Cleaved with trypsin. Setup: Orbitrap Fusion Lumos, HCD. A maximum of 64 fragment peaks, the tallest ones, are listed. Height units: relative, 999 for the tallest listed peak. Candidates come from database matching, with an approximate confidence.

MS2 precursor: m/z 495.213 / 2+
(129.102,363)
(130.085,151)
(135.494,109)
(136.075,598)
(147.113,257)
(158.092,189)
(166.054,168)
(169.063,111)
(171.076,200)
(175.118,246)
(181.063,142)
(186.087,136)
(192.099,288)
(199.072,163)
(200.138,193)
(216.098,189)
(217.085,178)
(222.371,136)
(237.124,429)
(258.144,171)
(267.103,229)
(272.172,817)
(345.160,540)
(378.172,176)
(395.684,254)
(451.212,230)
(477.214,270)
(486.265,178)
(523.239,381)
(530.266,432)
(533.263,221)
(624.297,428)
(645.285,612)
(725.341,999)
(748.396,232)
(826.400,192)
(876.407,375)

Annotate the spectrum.
175.118: y1 +R
272.172: y2 +P
530.266: y4 +EE
645.285: y5 +D
217.085: b2 +ES
158.092: y1-NH3
378.172: y6-H2O(2+)
199.072: b2-H2O

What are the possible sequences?
ESQDEEPR
Chance of being right: 0.98